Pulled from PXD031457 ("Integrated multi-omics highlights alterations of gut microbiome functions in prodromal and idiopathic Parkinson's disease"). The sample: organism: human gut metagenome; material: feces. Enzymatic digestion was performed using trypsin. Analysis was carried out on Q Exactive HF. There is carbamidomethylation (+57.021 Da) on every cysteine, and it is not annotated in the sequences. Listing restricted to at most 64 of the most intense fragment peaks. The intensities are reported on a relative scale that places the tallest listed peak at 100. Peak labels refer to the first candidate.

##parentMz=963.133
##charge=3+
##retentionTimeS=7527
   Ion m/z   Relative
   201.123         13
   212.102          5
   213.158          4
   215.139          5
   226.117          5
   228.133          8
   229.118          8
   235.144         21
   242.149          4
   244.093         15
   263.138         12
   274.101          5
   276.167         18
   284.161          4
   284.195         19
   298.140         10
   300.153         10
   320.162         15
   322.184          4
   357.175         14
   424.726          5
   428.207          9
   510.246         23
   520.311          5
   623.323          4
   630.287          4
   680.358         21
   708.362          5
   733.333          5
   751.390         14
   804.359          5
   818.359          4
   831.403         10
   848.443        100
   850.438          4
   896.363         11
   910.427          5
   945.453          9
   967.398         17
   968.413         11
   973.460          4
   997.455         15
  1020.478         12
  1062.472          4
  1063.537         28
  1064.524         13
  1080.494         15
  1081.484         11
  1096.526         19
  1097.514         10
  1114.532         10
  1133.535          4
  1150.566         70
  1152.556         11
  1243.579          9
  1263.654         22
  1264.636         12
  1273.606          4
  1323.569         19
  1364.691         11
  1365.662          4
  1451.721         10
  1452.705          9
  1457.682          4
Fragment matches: int LS = 201.123; int NP = 212.102; int TI = 215.139; int PAG = 226.117; int GIG = 228.133; int DL = 229.118; a2 = 235.144; int ALG = 242.149; int GAD = 244.093; b2 = 263.138; int ADL = 300.153; b3 = 320.162; y2 = 322.184; int LGAD = 357.175; y8²⁺ = 424.726; y4 = 510.246; y5 = 623.323; y6 = 680.358; y7 = 751.390; y8-NH3 = 831.403; y8 = 848.443; b9 = 896.363; y9-NH3 = 945.453; b10 = 967.398; b11-H2O = 1062.472; y10 = 1063.537; b11 = 1080.494; y11-NH3 = 1133.535; y11 = 1150.566; y12 = 1263.654; b14 = 1323.569; y13 = 1364.691; y14 = 1451.721
Sequence: YVGMGGAMEALGADLSTISTNPAGIGMFR, confident, 99%
Formula: C124H199N33O40S3
Calculated mass: 2886.3714 Da
Share of listed intensity explained: 67%
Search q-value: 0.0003
Precursor neutral mass: 2886.377 Da
Order not fixed by the main ion series: Y1-V2, M4-E9, G12-D14, T20-N21, G26-M27, F28-R29